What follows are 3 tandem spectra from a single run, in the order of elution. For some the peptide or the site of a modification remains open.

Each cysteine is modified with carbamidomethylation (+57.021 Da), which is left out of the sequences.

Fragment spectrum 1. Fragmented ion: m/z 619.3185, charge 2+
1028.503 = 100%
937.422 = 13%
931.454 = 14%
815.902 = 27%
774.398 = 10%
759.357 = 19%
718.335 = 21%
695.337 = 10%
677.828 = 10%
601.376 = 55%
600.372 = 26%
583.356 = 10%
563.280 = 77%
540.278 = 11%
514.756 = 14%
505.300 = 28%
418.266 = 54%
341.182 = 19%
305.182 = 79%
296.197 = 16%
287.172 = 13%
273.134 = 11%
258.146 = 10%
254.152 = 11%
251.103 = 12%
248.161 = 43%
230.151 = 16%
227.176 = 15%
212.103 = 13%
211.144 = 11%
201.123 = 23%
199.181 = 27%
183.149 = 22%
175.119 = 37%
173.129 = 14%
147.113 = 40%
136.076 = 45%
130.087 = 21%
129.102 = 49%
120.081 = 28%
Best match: no reliable match

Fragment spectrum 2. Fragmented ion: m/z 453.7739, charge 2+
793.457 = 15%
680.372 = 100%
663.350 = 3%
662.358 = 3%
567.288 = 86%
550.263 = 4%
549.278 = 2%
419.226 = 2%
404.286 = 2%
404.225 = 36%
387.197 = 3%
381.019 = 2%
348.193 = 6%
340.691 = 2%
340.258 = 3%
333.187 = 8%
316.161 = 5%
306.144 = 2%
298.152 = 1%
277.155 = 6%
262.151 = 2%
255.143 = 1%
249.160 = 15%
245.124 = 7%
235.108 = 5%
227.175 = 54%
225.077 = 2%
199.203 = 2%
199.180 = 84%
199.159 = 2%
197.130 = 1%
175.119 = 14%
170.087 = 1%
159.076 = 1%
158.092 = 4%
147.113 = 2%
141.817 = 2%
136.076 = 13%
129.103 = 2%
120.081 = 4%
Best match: LLLSFWK
Posterior probability: 0.75
Alternatives: nothing close
Peak assignments:
imm(F) 120.081
y1-H2O 129.103
y1 147.113
a2 199.180
b2 227.175
int(SF) 235.108
y2-NH3 316.161
y2 333.187
b3 340.258
y5++ 340.691
int(LSF) 348.193
y4-H2O 549.278
y4-NH3 550.263
y4 567.288
y5-H2O 662.358
y5-NH3 663.350
y5 680.372
y6 793.457

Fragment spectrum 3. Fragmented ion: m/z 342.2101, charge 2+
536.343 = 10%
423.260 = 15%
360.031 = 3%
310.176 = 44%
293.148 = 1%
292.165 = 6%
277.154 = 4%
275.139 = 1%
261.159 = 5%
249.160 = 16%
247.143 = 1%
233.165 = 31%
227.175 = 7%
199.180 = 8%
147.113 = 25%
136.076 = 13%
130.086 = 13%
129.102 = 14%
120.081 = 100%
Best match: unknown

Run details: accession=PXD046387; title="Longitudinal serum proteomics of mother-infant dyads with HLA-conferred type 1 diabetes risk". Source organism: Homo sapiens. Serum diluted in 8 M urea, reduced (DTT), alkylated (IAA), trypsin digested, SepPak desalted; 500 ng on EASY-nLC 1200 with 40 cm C18 column, Q Exactive HF, data-dependent top-15 HCD. The sample: material: cord blood serum; clinical group: HLA-conferred type 1 diabetes risk; time: birth. The protein sample was treated with trypsin for digestion. Instrument = Q Exactive HF; fragmentation = HCD.